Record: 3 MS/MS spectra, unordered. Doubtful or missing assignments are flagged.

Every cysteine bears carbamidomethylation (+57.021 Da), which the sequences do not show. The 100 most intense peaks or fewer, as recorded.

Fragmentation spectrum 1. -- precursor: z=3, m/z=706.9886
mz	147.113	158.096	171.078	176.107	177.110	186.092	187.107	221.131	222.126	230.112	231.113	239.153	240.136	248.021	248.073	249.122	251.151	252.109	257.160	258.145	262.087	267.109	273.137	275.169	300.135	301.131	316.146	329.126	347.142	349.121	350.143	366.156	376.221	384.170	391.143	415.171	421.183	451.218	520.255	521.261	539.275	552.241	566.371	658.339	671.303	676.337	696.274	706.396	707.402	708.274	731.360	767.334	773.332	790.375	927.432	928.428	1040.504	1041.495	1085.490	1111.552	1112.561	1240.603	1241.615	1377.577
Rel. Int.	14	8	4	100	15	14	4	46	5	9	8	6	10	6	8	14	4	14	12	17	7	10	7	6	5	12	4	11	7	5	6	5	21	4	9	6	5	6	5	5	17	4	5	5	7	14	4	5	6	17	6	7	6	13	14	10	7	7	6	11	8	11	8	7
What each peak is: y1 = 147.113; y2 = 275.169; y3 = 376.221; y4 = 539.275; y5 = 676.337; y6 = 790.375; y7 = 927.432; y8 = 1040.504; y9 = 1111.552; y10 = 1240.603; b2 = 249.122; y2-H2O = 257.160; y2-NH3 = 258.145; y4-H2O = 521.261; y5-H2O = 658.339; b2-H2O = 231.113; b3-H2O = 391.143; a2 = 221.131; int. VM[+15.9949]H = 384.170; int. NHY = 415.171; y7 iso1 = 928.428; y9 iso1 = 1112.561; y10 iso1 = 1241.615
Sequence: FTCSVM[+15.9949]HEALHNHYTQK, probability 99%
Mods: oxidation on M6 | Monoisotopic mass: 2117.9411 Da | Error: +1.3 ppm | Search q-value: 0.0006 | Peptide ends: one end was not made by the enzyme | Stretches of unproven order: F1-T2, C3-H7

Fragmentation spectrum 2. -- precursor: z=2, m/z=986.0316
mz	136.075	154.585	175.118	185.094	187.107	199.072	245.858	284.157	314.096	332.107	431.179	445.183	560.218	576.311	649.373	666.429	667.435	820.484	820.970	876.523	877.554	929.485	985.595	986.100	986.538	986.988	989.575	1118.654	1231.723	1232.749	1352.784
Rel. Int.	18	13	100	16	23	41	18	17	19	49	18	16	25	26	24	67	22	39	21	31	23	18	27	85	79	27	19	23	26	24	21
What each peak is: y1 = 175.118; y6 = 666.429; y14++ = 820.484; b3 = 332.107; b4 = 431.179; b5 = 560.218; y10-NH3 = 1118.654; b2-H2O = 199.072; b3-H2O = 314.096; imm(Y) = 136.075; y6 iso1 = 667.435
Sequence: DTDVEYLEIARPPLALR, probability 90%
Mods: none | Monoisotopic mass: 1970.0473 Da | Error: +0.7 ppm | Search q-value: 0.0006 | Stretches of unproven order: D1-D3, Y6-R11, P12-L16

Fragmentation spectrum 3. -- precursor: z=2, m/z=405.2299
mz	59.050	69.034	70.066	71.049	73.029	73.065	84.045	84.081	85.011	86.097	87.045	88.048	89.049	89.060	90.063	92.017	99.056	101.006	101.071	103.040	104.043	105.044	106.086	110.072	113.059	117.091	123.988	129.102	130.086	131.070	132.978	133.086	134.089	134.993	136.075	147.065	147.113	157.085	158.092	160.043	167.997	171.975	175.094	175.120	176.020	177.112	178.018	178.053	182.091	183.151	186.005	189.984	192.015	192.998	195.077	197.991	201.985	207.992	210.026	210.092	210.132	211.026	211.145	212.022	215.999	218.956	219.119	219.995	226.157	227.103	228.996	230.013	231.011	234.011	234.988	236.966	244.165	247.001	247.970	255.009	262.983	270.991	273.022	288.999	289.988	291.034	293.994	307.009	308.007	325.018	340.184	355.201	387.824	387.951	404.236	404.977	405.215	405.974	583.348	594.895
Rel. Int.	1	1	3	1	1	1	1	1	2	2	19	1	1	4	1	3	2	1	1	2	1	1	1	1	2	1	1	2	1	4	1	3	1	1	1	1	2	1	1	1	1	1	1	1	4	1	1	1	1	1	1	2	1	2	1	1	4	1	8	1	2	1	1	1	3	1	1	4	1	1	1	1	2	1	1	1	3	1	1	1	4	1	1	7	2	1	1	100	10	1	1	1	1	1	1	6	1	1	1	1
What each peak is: none
Sequence: none found

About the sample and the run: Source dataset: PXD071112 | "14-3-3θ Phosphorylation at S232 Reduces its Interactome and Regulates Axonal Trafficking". Sample: Mus musculus. The protease here was trypsin. Precursors were fragmented using HCD; instrument: LTQ Orbitrap Velos.